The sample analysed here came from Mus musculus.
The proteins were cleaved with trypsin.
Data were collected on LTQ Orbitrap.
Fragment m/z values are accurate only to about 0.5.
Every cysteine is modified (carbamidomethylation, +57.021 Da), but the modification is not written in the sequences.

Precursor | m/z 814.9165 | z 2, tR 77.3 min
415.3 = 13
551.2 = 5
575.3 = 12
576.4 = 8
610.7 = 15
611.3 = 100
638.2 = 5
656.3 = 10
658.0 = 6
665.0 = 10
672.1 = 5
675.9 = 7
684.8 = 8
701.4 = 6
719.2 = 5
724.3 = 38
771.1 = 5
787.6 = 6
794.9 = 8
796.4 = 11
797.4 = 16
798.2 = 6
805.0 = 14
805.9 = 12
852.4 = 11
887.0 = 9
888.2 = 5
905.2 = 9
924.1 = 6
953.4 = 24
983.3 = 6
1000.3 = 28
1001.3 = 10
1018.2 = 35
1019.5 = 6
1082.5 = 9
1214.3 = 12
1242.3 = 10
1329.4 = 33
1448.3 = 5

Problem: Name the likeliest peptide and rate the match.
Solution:
1) WLSCETQLPVSFR(+6.02)	almost certain

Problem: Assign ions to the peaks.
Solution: 415.3 (y3) | 611.3 (y5) | 724.3 (y6) | 852.4 (y7) | 953.4 (y8) | 1082.5 (y9) | 1242.3 (y10) | 1329.4 (y11) | 675.9 (b5) | 905.2 (b7) | 1018.2 (b8) | 1214.3 (b10) | 1448.3 (b12) | 656.3 (y11-18^2) | 658.0 (b5-18) | 887.0 (b7-18) | 1000.3 (b8-18) | 1001.3 (b8-18 M+1)

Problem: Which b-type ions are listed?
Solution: b5, b7, b8, b10 and b12.

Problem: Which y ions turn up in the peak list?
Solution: y3, y5, y6, y7, y8, y9, y10 and y11.